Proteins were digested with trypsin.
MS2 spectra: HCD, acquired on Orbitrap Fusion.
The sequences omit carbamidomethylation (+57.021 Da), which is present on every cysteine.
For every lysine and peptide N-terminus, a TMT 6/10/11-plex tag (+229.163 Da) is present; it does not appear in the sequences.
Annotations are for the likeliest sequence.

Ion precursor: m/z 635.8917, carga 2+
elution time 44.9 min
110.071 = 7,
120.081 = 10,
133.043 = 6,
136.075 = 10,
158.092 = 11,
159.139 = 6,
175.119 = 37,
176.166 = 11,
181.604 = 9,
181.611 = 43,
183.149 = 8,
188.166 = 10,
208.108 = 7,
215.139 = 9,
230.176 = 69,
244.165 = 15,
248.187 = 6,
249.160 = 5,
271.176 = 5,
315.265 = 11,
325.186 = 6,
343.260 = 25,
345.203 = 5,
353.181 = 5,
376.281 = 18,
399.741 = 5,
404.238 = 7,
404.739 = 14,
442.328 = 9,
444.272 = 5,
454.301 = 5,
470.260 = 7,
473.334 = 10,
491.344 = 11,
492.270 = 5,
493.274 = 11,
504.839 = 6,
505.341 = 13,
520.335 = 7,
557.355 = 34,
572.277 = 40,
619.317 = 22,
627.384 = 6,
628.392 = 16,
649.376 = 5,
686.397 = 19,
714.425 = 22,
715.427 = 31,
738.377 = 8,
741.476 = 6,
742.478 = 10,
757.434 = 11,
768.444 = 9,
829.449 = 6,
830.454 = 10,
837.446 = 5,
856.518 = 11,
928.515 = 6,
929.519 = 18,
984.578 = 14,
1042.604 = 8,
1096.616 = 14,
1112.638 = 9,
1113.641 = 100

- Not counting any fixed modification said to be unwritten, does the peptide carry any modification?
  The answer is no.

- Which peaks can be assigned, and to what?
  - 158.092: y1-NH3
- 175.119: y1
- 271.176: y2-NH3
- 315.265: a1
- 343.260: b1
- 442.328: b2
- 557.355: b3
- 627.384: prec-NH3++
- 628.392: b4
- 714.425: y6
- 741.476: b5
- 829.449: y7
- 928.515: y8

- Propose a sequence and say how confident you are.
  - LVDAINQLR: confident

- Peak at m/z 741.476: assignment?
  Identity of m/z 741.476: b5 - the first 5 residues (LVDAI), charge 1+.

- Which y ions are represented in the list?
  y1, y6, y7 and y8.